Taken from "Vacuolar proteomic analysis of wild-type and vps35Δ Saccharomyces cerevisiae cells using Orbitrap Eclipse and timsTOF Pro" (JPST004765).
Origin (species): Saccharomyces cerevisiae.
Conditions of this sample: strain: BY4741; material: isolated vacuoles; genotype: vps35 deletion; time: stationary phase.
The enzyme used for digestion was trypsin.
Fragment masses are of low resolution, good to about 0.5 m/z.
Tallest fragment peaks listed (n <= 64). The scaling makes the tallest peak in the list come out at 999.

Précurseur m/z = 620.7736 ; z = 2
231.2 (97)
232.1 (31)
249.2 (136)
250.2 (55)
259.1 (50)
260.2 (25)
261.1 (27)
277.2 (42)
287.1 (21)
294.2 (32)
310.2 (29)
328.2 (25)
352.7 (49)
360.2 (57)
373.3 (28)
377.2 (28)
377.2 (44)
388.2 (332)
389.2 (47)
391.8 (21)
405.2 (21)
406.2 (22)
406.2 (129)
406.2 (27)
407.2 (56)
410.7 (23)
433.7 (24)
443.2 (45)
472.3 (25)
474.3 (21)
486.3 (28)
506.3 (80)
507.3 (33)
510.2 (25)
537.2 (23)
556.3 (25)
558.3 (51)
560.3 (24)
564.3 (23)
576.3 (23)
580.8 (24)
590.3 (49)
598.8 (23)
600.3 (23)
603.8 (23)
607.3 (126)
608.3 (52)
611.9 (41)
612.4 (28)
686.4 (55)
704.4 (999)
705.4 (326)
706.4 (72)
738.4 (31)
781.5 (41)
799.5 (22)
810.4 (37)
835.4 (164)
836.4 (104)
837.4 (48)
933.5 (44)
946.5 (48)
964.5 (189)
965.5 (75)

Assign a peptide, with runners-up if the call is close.
EFEMPTETEK
Est. probability: 99%

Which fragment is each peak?
y3 at 377.2 | y4 at 506.3 | y5 at 607.3 | y6 at 704.4 | y7 at 835.4 | y8 at 964.5 | b2 at 277.2 | b3 at 406.2 | b4 at 537.2 | b8 at 965.5 | y3-17 at 360.2 | y5-17 at 590.3 | y6-18 at 686.4 | y8-18 at 946.5 | b3-18 at 388.2 | a2 at 249.2 | y4 isotope at 507.3 | y5 isotope at 608.3 | y6 isotope at 705.4 | y7 isotope at 836.4

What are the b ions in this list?
b2, b3, b4 and b8.

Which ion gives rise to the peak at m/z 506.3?
That peak, m/z 506.3, is y4: the last 4 residues (ETEK), charge 1+.

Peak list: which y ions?
y3, y4, y5, y6, y7 and y8.

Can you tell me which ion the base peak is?
Ion: y6. m/z: 704.4. Corresponds to the last 6 residues (PTETEK), charge 1+.